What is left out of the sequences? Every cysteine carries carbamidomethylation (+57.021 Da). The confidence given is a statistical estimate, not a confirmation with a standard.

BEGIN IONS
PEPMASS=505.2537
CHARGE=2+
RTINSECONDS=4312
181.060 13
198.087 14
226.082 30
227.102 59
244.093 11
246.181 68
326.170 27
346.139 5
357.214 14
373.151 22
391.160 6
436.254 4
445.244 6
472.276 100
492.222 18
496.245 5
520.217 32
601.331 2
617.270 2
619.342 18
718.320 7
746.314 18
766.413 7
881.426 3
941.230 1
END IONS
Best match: QDFFPEVK
Assignment confidence: 0.99
Not ruled out: nothing close
Chemical formula: C48H68N10O14 | Calculated mass: 1008.4916 Da | Precursor mass error: +1.2 ppm | Backbone bonds with an ion: 4 of 7 | Organism: Salmo salar
Annotation: 226.082 b2-H2O, 227.102 int(PE), 244.093 b2, 246.181 y2, 326.170 int(PEV), 357.214 y3-H2O, 373.151 b3-H2O, 391.160 b3, 472.276 y4, 496.245 precursor-H2O++, 520.217 b4-H2O, 601.331 y5-H2O, 617.270 b5-H2O, 619.342 y5, 746.314 b6-H2O, 766.413 y6

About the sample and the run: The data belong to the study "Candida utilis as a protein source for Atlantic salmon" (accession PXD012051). The sample originates from Salmo salar. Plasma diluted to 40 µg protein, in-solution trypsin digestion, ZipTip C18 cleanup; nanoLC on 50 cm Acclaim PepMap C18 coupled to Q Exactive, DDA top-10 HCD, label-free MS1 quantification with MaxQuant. Recorded for this sample: material: blood plasma. Digestion: trypsin. MS instrument: Q Exactive.